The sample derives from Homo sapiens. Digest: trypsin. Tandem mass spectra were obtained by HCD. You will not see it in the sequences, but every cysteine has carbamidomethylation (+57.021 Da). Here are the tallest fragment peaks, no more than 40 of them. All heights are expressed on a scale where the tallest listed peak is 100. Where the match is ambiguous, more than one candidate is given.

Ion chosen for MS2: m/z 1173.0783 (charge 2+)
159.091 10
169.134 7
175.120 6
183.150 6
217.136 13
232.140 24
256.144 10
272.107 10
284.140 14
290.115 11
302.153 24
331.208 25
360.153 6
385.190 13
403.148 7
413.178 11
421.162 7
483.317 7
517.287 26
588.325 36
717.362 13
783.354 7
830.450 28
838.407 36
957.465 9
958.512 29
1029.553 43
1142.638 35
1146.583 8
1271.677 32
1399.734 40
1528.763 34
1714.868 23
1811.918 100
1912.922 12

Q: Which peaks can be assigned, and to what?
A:
* 175.120 = y1 +R
* 232.140 = y2 +G
* 331.208 = y3 +V
* 517.287 = y4 +W
* 588.325 = y5 +A
* 717.362 = y6 +E
* 830.450 = y7 +L
* 958.512 = y8 +Q
* 1029.553 = y9 +A
* 1142.638 = y10 +L
* 1271.677 = y11 +E
* 1399.734 = y12 +Q
* 1528.763 = y13 +E
* 1714.868 = y14 +W
* 1811.918 = y15 +P
* 302.153 = b3 +LMG
* 284.140 = b3-H2O
* 217.136 = a2
* 272.107 = int(GMT-H2O)
* 290.115 = int(GMT)
* 159.091 = imm(W)

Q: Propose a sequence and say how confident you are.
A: LMGMTPWEQELAQLEAWVGR, probability 99%